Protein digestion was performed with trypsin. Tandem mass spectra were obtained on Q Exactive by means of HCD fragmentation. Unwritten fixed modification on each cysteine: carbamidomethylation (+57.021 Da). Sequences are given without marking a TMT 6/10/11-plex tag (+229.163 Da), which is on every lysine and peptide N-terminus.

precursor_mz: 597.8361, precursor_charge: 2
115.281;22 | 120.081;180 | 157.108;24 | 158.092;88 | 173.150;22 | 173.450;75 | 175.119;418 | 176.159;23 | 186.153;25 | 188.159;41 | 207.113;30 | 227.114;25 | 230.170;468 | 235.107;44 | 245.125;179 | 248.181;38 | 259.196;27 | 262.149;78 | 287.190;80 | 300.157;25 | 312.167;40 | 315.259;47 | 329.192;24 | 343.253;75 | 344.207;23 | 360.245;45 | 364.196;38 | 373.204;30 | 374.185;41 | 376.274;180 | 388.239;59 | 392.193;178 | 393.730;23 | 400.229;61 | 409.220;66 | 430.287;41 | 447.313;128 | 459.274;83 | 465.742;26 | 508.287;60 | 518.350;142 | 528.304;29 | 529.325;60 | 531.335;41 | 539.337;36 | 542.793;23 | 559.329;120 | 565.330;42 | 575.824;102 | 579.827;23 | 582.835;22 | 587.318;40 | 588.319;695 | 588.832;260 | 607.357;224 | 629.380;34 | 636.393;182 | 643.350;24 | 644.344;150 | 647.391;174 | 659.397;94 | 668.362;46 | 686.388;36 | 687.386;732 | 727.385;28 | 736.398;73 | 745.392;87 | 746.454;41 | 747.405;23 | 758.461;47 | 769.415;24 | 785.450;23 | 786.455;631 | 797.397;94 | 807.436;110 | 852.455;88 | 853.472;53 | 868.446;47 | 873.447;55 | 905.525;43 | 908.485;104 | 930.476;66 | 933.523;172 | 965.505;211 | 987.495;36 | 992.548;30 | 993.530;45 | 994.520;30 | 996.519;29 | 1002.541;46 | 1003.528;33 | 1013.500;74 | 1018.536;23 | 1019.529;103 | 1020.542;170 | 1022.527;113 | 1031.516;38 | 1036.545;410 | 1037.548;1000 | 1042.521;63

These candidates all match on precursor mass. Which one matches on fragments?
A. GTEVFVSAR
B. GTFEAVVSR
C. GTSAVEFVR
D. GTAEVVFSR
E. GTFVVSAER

Answer D: GTAEVVFSR.

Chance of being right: 99%
Annotation: 175.119 is y_1, 262.149 is y_2, 409.220 is y_3, 508.287 is y_4, 607.357 is y_5, 736.398 is y_6, 807.436 is y_7, 908.485 is y_8, 287.190 is b_1, 388.239 is b_2, 459.274 is b_3, 588.319 is b_4, 687.386 is b_5, 786.455 is b_6, 933.523 is b_7, 157.108 is y_1-H2O, 158.092 is y_1-NH3, 245.125 is y_2-NH3, 392.193 is y_3-NH3, 1002.541 is b_8-H2O, 259.196 is a_1, 360.245 is a_2, 758.461 is a_6, 905.525 is a_7, 588.832 is prec-H2O++, 207.113 is int FS-CO, 235.107 is int FS, 300.157 is int AEV, 120.081 is imm. F, 230.170 is tag ion